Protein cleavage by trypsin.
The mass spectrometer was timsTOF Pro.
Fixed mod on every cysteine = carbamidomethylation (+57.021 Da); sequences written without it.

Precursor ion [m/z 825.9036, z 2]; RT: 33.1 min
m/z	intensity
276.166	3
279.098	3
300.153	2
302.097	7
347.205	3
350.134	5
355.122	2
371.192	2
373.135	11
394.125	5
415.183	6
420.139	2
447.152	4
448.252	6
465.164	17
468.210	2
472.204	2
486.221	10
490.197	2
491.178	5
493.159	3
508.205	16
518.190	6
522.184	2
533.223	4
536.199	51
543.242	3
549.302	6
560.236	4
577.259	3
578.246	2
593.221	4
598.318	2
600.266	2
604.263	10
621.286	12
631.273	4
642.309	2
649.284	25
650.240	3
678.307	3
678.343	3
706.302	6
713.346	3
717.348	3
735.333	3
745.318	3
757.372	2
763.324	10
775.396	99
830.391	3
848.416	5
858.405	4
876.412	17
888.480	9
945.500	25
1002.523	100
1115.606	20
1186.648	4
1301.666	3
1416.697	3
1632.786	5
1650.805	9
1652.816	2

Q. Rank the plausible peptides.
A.
#1 AYDDAIGGLPETTATR | near certain, 99%

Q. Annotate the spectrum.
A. 276.17 -> y2, 279.10 -> internal-YD, 302.10 -> internal-DDA, 347.21 -> y3, 350.13 -> b3, 394.13 -> internal-YDD, 415.18 -> internal-DDAI, 447.15 -> b4-H2O, 448.25 -> y4, 465.16 -> b4, 508.21 -> a5, 518.19 -> b5-H2O, 536.20 -> b5, 549.30 -> y5, 621.29 -> a6, 631.27 -> b6-H2O, 649.28 -> b6, 678.31 -> a7, 678.34 -> y6, 706.30 -> b7, 735.33 -> a8, 745.32 -> b8-H2O, 763.32 -> b8, 775.40 -> y7, 848.42 -> a9, 858.41 -> b9-H2O, 876.41 -> b9, 888.48 -> y8, 945.50 -> y9, 1002.52 -> y10, 1115.61 -> y11, 1186.65 -> y12, 1301.67 -> y13, 1416.70 -> y14, 1650.81 -> precursor

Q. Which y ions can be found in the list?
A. y2, y3, y4, y5, y6, y7, y8, y9, y10, y11, y12, y13 and y14.

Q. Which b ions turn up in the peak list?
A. b3, b4, b5, b6, b7, b8 and b9.